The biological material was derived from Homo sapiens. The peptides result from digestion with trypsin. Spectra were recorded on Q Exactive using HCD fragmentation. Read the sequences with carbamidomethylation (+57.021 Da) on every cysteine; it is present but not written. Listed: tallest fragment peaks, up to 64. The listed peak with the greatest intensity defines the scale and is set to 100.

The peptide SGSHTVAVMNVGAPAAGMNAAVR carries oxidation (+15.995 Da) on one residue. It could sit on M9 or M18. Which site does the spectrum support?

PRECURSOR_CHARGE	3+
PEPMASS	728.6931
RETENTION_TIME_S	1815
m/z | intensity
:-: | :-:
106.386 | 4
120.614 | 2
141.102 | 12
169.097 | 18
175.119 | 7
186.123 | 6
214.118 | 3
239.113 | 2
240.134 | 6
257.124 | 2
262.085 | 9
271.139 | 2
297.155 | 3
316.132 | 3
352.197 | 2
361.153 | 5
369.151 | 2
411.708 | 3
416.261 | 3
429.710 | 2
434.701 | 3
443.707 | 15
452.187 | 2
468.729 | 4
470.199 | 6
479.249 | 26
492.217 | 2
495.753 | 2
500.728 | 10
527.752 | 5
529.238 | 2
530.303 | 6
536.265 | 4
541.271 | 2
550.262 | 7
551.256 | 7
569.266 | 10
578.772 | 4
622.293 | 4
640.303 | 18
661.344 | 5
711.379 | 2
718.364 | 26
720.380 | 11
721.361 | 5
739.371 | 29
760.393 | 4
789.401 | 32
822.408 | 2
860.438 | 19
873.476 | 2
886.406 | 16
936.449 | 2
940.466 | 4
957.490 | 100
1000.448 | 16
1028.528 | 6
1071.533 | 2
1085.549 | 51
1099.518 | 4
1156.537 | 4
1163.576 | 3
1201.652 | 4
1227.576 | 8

The assignment to M9 agrees with y(8) at 789.401, y(10) at 957.490 and y(12) at 1085.549, while the assignment to M18 does not. M9 carries the modification: SGSHTVAVM[Oxidation]NVGAPAAGMNAAVR.

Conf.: 99%
Ion assignments: y(1) = 175.119, y(4) = 416.261, y(5) = 530.303, y(6) = 661.344, y(7) = 718.364, y(8) = 789.401, y(9) = 860.438, y(10) = 957.490, y(10) 2+ = 479.249, y(11) = 1028.528, y(12) = 1085.549, b(4) = 369.151, b(5) = 470.199, b(6) = 569.266, b(7) = 640.303, b(8) = 739.371, b(9) = 886.406, b(9) 2+ = 443.707, b(10) = 1000.448, b(10) 2+ = 500.728, b(11) = 1099.518, b(11) 2+ = 550.262, b(12) = 1156.537, b(12) 2+ = 578.772, b(13) = 1227.576, y(10)-NH3 = 940.466, b(5)-H2O = 452.187, b(6)-H2O = 551.256, b(7)-H2O = 622.293, b(8)-H2O = 721.361, b(9)-CH4SO = 822.408, b(9)-H2O 2+ = 434.701, b(10)-CH4SO = 936.449, b(10)-NH3 2+ = 492.217, b(13)-CH4SO = 1163.576, a(6) = 541.271, a(8) = 711.379, internal AP-CO = 141.102, internal AP = 169.097, internal NV-CO = 186.123, internal NV = 214.118, internal HT = 239.113, internal APA = 240.134, internal NAA = 257.124, internal M[Oxidation]N = 262.085, internal NVG = 271.139, internal GAPA = 297.155, internal VM[Oxidation]N = 361.153